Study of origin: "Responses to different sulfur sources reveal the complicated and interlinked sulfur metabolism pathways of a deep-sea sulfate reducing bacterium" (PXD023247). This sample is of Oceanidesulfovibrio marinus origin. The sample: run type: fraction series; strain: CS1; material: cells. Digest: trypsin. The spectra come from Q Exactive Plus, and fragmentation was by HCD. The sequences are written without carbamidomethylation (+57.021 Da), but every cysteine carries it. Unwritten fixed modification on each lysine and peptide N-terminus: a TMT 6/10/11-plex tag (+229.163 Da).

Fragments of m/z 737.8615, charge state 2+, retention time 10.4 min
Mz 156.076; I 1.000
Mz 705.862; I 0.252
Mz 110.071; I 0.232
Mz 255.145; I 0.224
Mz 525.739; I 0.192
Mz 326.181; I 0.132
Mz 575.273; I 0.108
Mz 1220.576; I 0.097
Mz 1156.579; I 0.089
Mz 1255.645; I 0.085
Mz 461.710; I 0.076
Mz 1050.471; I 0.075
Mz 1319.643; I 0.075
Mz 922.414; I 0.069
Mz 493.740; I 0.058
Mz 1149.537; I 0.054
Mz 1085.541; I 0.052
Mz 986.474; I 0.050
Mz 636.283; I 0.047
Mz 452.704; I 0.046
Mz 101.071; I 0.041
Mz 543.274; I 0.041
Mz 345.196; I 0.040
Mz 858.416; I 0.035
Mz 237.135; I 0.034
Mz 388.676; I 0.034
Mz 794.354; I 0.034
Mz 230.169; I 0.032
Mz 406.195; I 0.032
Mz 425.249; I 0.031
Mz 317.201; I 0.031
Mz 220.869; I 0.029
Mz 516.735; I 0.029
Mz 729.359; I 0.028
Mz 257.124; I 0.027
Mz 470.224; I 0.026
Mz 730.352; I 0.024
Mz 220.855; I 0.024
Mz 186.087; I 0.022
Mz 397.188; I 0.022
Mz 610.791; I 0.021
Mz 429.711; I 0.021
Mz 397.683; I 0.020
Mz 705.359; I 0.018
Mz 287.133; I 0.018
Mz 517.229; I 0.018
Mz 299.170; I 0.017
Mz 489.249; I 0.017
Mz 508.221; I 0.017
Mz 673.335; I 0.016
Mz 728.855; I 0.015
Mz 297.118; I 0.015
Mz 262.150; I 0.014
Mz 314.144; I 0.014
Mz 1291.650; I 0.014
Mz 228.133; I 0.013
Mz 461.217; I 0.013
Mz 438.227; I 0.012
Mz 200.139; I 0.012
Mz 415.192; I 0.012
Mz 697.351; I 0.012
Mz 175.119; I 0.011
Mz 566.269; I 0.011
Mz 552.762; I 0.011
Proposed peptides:
* DGSM[+15.9949]TGQQVAVH [99%]
Molecular formula: C57[13C]4H100N17[15N]O22S | Error: -0.0 ppm | Cleavages seen: 9 of 11 | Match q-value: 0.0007 | Precursor neutral mass: 1473.708 Da
Ion assignments:
156.076	y1 +H
255.145	y2 +V
326.181	y3 +A
425.249	y4 +V
986.474	y9
493.740	y9++
345.196	b1 +D
489.249	b3 +GS
636.283	b4 +M[+15.9949]
794.354	b6 +TG
922.414	b7 +Q
1050.471	b8 +Q
1149.537	b9 +V
1220.576	b10 +A
1319.643	b11 +V
237.135	y2-H2O
673.335	b5-CH4SO
730.352	b6-CH4SO
858.416	b7-CH4SO
1085.541	b9-CH4SO
1156.579	b10-CH4SO
1255.645	b11-CH4SO
317.201	a1
1291.650	a11
705.862	parent-CH4SO++
728.855	parent-H2O++
186.087	int. GQ
200.139	int. QV-CO
228.133	int. QV
257.124	int. QQ
287.133	int. TGQ
299.170	int. QVA
314.144	int. GQQ
415.192	int. TGQQ
101.071	imm Q
110.071	imm H
230.169	whole tag